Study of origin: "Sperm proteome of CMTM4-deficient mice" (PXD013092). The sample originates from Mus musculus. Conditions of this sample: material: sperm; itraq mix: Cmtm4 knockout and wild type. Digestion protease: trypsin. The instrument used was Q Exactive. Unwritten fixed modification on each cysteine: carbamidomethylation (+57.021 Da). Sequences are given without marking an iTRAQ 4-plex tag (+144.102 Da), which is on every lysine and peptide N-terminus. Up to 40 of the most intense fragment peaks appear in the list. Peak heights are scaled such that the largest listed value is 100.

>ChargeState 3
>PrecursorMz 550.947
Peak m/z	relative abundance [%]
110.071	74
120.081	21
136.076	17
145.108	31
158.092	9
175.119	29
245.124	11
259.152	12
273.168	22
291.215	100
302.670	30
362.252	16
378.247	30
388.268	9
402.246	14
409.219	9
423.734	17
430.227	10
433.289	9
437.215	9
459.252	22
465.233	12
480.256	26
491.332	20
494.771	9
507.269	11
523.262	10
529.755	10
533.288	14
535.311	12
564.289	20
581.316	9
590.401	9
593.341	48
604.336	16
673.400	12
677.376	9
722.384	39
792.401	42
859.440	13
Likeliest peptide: QYAGLDHELAFSR
Conf.: confident, 99%
Elemental formula: C71[13C]3H111N20[15N]O22 | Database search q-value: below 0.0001 | Source protein: Sigma non-opioid intracellular receptor 1 (Sigmar1, O55242) | Protein positions: 48-60 | Observed mass: 1649.819 Da | Order taken from the database: Y2-A3, F11-S12
Peaks accounted for: [(110.071, "imm. H"), (593.341, "y(5)"), (792.401, "b(6)"), (722.384, "y(6)"), (145.108, "whole tag"), (175.119, "y(1)"), (480.256, "y(4)"), (273.168, "b(1)"), (120.081, "imm. F"), (564.289, "b(4)"), (136.076, "imm. Y"), (859.440, "y(7)"), (465.233, "b(7)++"), (507.269, "b(3)"), (245.124, "y(2)-NH3"), (529.755, "b(8)++"), (430.227, "y(7)++"), (409.219, "y(3)"), (158.092, "y(1)-NH3"), (677.376, "b(5)")]